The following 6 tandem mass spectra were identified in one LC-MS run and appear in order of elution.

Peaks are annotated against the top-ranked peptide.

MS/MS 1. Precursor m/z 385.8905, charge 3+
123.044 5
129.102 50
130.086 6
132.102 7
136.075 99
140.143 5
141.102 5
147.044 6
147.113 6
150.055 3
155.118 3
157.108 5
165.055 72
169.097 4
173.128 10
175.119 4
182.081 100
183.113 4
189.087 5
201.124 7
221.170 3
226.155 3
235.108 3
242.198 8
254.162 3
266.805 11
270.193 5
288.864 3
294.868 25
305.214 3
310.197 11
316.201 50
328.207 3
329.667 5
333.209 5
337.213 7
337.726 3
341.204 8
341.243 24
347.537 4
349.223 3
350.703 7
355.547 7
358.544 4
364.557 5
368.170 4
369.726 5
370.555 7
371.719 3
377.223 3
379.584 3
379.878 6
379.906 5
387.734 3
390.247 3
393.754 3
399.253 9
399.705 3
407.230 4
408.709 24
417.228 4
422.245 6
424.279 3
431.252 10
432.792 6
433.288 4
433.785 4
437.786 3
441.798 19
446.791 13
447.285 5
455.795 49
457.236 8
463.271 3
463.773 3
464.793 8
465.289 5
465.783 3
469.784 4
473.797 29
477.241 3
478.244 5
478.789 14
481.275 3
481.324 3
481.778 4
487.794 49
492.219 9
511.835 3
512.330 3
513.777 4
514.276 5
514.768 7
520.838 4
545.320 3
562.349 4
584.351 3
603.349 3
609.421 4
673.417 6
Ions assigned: 182.08 is y1 | 270.19 is b2 | 417.23 is b3 | 545.32 is b4 | 673.42 is b5 | 337.21 is b5(2+) | 387.73 is b6(2+) | 431.25 is b7(2+) | 487.79 is b8(2+) | 481.32 is b4-CH4SO | 609.42 is b5-CH4SO | 328.21 is b5-H2O(2+) | 422.25 is b7-H2O(2+) | 478.79 is b8-H2O(2+) | 242.20 is a2 | 364.56 is prec-CH4SO(3+) | 136.08 is immonium Y
Sequences that fit:
* RIM(+15.99)KKTSLY	99%
Modified residues: oxidation on M3
Molecular formula: C51H90N14O14S
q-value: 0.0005

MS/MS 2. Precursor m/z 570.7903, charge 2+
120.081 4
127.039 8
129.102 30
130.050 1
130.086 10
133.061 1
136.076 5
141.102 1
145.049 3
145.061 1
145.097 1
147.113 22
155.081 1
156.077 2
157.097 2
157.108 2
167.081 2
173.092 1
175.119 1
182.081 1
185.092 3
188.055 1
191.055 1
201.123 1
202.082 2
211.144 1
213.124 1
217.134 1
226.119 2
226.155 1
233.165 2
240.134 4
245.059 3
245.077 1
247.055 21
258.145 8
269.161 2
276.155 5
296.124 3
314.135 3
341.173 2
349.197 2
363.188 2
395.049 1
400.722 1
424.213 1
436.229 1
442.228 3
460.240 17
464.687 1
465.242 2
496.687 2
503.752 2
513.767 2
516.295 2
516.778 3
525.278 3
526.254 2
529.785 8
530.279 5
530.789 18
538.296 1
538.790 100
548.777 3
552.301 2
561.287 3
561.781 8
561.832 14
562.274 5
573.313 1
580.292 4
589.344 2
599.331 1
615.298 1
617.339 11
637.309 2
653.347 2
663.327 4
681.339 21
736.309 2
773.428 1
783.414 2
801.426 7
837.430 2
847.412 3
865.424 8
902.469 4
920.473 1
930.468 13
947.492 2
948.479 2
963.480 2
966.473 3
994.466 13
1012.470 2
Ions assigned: 147.11 is y1 | 276.16 is y2 | 363.19 is y3 | 460.24 is y4 | 561.29 is y5 | 837.43 is y7 | 580.29 is b4 | 681.34 is b5 | 341.17 is b5(2+) | 865.42 is b7 | 994.47 is b8 | 129.10 is y1-H2O | 130.09 is y1-NH3 | 258.15 is y2-H2O | 442.23 is y4-H2O | 920.47 is y8-CH4SO | 516.30 is b4-CH4SO | 617.34 is b5-CH4SO | 663.33 is b5-H2O | 801.43 is b7-CH4SO | 847.41 is b7-H2O | 424.21 is b7-H2O(2+) | 930.47 is b8-CH4SO | 653.35 is a5 | 966.47 is a8 | 538.79 is prec-CH4SO(2+) | 561.78 is prec-H2O(2+) | 562.27 is prec-NH3(2+) | 296.12 is PSE-H2O internal | 314.14 is PSE internal | 136.08 is immonium Y
Sequences that fit:
* RM(+15.99)YLTPSEK	99%
Modified residues: oxidation on M2
Molecular formula: C49H81N13O16S
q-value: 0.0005
Protein match: Cytoplasmic FMR1-interacting protein 1 (CYFIP1, Q7L576)
Taxon: Homo sapiens

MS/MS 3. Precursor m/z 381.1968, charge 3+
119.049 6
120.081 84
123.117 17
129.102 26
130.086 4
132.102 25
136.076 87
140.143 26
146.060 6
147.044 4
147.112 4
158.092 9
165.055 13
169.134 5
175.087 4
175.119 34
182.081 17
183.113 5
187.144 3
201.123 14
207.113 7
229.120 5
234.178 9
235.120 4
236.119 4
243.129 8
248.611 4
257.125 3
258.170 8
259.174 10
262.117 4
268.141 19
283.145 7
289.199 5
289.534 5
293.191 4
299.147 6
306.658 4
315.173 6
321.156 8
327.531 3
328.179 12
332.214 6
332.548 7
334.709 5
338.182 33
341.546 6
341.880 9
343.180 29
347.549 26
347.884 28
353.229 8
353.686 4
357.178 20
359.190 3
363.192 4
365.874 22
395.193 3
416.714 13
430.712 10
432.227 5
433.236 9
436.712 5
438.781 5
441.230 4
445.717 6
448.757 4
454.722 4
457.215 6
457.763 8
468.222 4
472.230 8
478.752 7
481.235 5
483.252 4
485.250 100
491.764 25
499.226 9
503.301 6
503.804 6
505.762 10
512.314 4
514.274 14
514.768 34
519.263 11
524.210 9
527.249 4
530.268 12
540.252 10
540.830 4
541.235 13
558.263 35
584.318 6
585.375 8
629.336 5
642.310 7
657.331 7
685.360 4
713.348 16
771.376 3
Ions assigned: 175.12 is y1 | 338.18 is y2 | 485.25 is y3 | 243.13 is y3(2+) | 584.32 is y4 | 478.75 is y7(2+) | 514.27 is y8(2+) | 343.18 is y8(3+) | 457.22 is b4 | 558.26 is b5 | 657.33 is b6 | 321.16 is y2-NH3 | 468.22 is y3-NH3 | 540.25 is b5-H2O | 541.24 is b5-NH3 | 158.09 is a2 | 530.27 is a5 | 629.34 is a6 | 183.11 is TV-H2O internal | 201.12 is TV internal | 120.08 is immonium F | 136.08 is immonium Y
Sequences that fit:
* NARDTVFYR	99%
Modified residues: none
Molecular formula: C50H76N16O15
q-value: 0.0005
Protein match: Bromodomain-containing protein 1 (BRD1, O95696)
Taxon: Homo sapiens

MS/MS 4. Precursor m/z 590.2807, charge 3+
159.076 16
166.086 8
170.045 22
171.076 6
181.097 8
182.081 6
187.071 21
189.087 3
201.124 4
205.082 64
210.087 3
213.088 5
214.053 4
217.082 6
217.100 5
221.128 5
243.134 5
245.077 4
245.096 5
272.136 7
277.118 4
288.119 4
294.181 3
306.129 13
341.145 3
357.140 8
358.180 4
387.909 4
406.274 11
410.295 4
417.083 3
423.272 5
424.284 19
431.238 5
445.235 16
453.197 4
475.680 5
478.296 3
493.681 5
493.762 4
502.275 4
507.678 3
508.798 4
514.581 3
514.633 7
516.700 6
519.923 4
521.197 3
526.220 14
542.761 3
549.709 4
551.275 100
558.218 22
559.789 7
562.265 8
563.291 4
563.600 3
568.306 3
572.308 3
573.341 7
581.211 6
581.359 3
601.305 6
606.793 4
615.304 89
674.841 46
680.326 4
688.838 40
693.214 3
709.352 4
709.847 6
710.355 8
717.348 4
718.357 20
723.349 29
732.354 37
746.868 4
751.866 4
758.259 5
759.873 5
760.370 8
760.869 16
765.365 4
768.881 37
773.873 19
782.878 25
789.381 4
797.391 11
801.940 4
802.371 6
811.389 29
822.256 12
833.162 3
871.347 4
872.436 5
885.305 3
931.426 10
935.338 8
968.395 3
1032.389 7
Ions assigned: 205.08 is y2 | 306.13 is y3 | 272.14 is b2 | 445.24 is b7(2+) | 493.76 is b8(2+) | 551.28 is b9(2+) | 615.30 is b10(2+) | 688.84 is b11(2+) | 732.35 is b12(2+) | 782.88 is b13(2+) | 811.39 is b14(2+) | 187.07 is y2-H2O | 288.12 is y3-H2O | 872.44 is b7-NH3 | 542.76 is b9-NH3(2+) | 606.79 is b10-NH3(2+) | 680.33 is b11-NH3(2+) | 723.35 is b12-H2O(2+) | 773.87 is b13-H2O(2+) | 159.08 is TG internal | 171.08 is ST-H2O internal | 189.09 is ST internal | 213.09 is PD internal | 341.15 is PDQ internal
Sequences that fit:
* RDLNRSFPDQFSTGE	99%
Modified residues: none
Molecular formula: C75H113N23O27
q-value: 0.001
Protein match: Carboxypeptidase D (CPD, O75976)
Taxon: Homo sapiens

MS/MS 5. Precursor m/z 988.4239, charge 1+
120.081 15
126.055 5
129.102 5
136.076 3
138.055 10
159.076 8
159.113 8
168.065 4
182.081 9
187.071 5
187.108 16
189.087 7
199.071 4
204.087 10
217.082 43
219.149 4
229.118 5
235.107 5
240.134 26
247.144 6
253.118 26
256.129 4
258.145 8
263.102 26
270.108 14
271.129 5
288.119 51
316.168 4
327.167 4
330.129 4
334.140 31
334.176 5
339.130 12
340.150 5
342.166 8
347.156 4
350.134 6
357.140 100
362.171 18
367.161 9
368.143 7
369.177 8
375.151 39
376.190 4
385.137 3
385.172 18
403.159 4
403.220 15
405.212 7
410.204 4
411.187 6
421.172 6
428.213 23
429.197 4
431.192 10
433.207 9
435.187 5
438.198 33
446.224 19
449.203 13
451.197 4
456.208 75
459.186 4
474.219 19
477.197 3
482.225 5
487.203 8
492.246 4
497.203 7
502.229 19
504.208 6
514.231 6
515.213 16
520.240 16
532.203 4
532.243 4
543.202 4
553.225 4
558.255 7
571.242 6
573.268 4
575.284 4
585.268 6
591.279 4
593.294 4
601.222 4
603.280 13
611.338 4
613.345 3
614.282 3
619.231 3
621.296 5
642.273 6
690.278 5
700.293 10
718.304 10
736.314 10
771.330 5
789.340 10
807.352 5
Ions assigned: 182.08 is y1 | 253.12 is y2 | 368.14 is y3 | 515.21 is y4 | 614.28 is y5 | 217.08 is b2 | 288.12 is b3 | 375.15 is b4 | 474.22 is b5 | 736.31 is b7 | 807.35 is b8 | 235.11 is y2-H2O | 350.13 is y3-H2O | 497.20 is y4-H2O | 357.14 is b4-H2O | 456.21 is b5-H2O | 603.28 is b6-H2O | 718.30 is b7-H2O | 789.34 is b8-H2O | 189.09 is a2 | 347.16 is a4 | 446.22 is a5 | 159.08 is AS internal | 159.11 is SV-CO internal | 187.07 is DA internal | 187.11 is SV internal | 219.15 is VF-CO internal | 240.13 is ASV-H2O internal | 247.14 is VF internal | 258.15 is ASV internal | 263.10 is FD internal | 316.17 is SVF-H2O internal | 334.14 is FDA internal | 334.18 is SVF internal | 362.17 is VFD internal | 405.21 is ASVF internal | 433.21 is VFDA internal | 449.20 is SVFD internal | 120.08 is immonium F | 136.08 is immonium Y
Sequences that fit:
* SEASVFDAY	99%
Modified residues: none
Molecular formula: C44H61N9O17
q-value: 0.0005
Protein match: Small ribosomal subunit protein eS26 (RPS26, P62854)
Taxon: Homo sapiens

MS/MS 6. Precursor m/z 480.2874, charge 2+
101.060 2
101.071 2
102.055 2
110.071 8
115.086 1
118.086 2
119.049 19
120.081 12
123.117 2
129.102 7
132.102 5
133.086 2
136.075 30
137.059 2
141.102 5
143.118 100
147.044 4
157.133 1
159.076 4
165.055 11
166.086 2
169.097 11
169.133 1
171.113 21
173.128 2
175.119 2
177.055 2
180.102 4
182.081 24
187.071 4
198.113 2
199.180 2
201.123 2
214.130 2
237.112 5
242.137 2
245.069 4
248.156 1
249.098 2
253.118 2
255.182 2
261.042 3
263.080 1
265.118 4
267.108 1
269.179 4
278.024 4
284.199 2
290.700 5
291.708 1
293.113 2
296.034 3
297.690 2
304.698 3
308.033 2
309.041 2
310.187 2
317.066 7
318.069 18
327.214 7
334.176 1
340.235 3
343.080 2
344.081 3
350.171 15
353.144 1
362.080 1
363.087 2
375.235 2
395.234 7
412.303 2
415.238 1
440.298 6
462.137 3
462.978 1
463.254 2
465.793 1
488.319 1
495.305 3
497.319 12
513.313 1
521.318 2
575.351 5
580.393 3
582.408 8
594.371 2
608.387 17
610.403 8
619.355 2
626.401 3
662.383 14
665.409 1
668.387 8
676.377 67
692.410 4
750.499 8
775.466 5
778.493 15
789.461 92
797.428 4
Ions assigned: 182.08 is y1 | 253.12 is y2 | 350.17 is y3 | 463.25 is y4 | 619.36 is y5 | 676.38 is y6 | 789.46 is y7 | 395.23 is y7(2+) | 171.11 is b2 | 284.20 is b3 | 497.32 is b5 | 610.40 is b6 | 778.49 is b8 | 143.12 is a2 | 582.41 is a6 | 750.50 is a8 | 141.10 is PA-CO internal | 169.10 is PA internal | 214.13 is GR internal | 327.21 is IGR internal | 440.30 is IIGR internal | 136.08 is immonium Y
Sequences that fit:
* GIIGRIPAY	99%
Modified residues: none
Molecular formula: C45H74N12O11
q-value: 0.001
Protein match: Cadherin EGF LAG seven-pass G-type receptor 3 (CELSR3, Q9NYQ7)
Taxon: Homo sapiens

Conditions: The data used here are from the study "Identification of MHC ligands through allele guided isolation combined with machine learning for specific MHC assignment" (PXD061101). Species of origin: Homo sapiens. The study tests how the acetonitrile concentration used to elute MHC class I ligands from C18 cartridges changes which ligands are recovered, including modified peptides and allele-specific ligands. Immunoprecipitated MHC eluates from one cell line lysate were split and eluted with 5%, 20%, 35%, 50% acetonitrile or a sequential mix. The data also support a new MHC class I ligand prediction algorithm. Conditions of this sample: strain: LP-1; material: cell line MHC class I immunopeptides; extract: 35% acetonitrile C18 elution. The samples were not digested with a protease. Fragmentation: HCD; instrument: Q Exactive.